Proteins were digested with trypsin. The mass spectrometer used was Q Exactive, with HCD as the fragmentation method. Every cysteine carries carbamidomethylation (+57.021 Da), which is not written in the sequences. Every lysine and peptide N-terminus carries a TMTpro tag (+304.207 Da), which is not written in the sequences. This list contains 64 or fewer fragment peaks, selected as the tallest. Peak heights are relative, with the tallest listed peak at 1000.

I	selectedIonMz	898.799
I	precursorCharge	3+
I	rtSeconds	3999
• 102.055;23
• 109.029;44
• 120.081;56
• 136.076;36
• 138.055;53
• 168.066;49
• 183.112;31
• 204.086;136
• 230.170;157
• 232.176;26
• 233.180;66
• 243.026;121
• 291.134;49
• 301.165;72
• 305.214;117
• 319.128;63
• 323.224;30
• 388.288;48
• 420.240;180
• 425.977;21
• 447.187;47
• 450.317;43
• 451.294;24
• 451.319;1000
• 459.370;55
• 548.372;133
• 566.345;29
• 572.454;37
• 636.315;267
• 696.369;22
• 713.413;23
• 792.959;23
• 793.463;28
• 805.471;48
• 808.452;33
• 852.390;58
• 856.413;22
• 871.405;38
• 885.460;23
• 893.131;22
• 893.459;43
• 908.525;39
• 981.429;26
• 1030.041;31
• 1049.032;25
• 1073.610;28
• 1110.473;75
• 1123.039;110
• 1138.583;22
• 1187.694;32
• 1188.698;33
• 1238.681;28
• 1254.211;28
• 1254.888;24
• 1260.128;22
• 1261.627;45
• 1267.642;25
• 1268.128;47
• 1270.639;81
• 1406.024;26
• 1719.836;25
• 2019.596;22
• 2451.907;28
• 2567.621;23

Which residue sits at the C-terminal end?
Lysine, K.

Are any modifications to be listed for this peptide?
Modifications to report: none.

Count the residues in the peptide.
Residues: 17.

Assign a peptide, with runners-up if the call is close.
{"DTDSEEEIREAFRVFDK": "99%"}

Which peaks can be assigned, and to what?
immonium E = 102.055, immonium F = 120.081, tag ion = 305.214, b(1) = 420.240, y(1) = 451.319, y(2) = 566.345, b(3) = 636.315, y(3) = 713.413, y(10)^2 = 792.959, y(10)^2 iso1 = 793.463, b(5) = 852.390, p-17^3 = 893.131, p-17^3 iso1 = 893.459, b(6) = 981.429, y(14)^2 = 1030.041, b(7) = 1110.473